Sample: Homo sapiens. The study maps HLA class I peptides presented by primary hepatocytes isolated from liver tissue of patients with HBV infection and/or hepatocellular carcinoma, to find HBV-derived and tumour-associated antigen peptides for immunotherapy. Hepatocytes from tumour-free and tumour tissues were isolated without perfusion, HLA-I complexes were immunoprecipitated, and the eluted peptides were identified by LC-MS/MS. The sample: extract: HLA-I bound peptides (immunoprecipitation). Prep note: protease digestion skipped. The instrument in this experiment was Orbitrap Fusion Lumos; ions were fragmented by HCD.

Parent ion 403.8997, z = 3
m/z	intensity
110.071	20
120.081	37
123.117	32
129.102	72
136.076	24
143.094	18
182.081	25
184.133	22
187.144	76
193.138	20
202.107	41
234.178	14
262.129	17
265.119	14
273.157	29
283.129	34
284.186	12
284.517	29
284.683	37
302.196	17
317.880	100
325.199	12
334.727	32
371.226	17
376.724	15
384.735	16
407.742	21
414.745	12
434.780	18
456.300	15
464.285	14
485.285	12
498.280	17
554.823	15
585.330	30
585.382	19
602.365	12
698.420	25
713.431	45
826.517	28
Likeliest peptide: TLDRSLLKTY
Reliability: very likely, 90%
Modifications: none
Theoretical neutral mass: 1208.6765 Da
Precursor error: +0.6 ppm
Bond coverage: 4 of 9
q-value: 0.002
Precursor neutral mass: 1208.677 Da
Order not fixed by the main ion series: D3-K8
Annotation:
110.071	20	none
120.081	37	none
123.117	32	none
129.102	72	none
136.076	24	Y immonium
143.094	18	none
182.081	25	y1
184.133	22	none
187.144	76	a2
193.138	20	none
202.107	41	none
234.178	14	none
262.129	17	none
265.119	14	y2-H2O
273.157	29	none
283.129	34	y2
284.186	12	none
284.517	29	none
284.683	37	none
302.196	17	none
317.880	100	none
325.199	12	none
334.727	32	none
371.226	17	none
376.724	15	none
384.735	16	none
407.742	21	none
414.745	12	none
434.780	18	none
456.300	15	none
464.285	14	b8++
485.285	12	none
498.280	17	y8++
554.823	15	y9++
585.330	30	none
585.382	19	none
602.365	12	none
698.420	25	none
713.431	45	none
826.517	28	none